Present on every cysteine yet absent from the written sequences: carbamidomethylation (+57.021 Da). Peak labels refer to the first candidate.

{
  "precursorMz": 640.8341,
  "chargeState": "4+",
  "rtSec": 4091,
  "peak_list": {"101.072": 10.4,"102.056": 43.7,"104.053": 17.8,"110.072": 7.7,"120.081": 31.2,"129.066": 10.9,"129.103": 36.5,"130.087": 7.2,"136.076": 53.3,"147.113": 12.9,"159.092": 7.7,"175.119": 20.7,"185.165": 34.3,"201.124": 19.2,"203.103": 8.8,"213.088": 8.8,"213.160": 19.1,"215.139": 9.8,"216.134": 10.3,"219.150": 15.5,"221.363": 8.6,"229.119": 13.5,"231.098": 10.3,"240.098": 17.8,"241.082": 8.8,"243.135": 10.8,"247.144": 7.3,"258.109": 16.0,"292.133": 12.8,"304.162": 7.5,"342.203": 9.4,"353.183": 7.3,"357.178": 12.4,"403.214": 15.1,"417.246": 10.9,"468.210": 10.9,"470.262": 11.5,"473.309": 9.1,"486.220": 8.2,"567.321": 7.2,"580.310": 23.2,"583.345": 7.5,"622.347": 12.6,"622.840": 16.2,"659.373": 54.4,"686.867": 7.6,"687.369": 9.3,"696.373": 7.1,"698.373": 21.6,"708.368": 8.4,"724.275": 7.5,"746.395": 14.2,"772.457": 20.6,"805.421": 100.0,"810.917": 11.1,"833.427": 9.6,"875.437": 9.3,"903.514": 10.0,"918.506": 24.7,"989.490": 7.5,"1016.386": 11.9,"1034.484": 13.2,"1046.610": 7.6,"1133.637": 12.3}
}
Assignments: 175.119: y1 +R; 304.162: y2 +E; 417.246: y3 +L; 580.310: y4 +Y; 708.368: y5 +Q; 805.421: y6 +P; 403.214: y6(2+); 918.506: y7 +L; 1046.610: y8 +K; 1133.637: y9 +S; 567.321: y9(2+); 746.395: y12(2+) +TEQ; 810.917: y13(2+) +E; 875.437: y14(2+) +E; 989.490: y16(2+) +DI; 213.160: b2 +LV; 342.203: b3 +E; 470.262: b4 +Q; 583.345: b5 +L; 698.373: b6 +D; 622.347: y10-H2O(2+); 622.840: y10-NH3(2+); 686.867: y11-H2O(2+); 185.165: a2; 201.124: internal VE-CO; 203.103: internal ET-CO; 213.088: internal ET-H2O; 215.139: internal IE-CO; 216.134: internal SK; 229.119: internal VE; 231.098: internal ET; 240.098: internal EQ-H2O; 243.135: internal IE; 258.109: internal EQ; 357.178: internal VEQ; 486.220: internal EQLD; 101.072: imm(Q); 102.056: imm(E); 136.076: imm(Y); 687.369: y11-H2O(2+) iso1
Peptide: LVEQLDIEETEQSKLPQYLER
How sure: near certain
Mods: none | Formula: C112H182N28O40 | Intensity explained: 66% | Bonds covered: 17 of 20 | Protein: Small ribosomal subunit protein mS27 (MRPS27, Q92552) | Protein's organism: Homo sapiens
Further peaks fit a co-eluting peptide: TGYESGEYEMLGEGLGVK, 3+, precursor 640.30. Ions: 147.113: y1; 473.309: y5; 659.373: y7; 724.275: b7; 772.457: y8; 1016.386: b9

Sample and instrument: Species of origin: Homo sapiens. Conditions of this sample: material: kidney tissue; method: LC-MS/MS, Q Exactive HF. Protease for the digest: trypsin. Fragmentation method: HCD.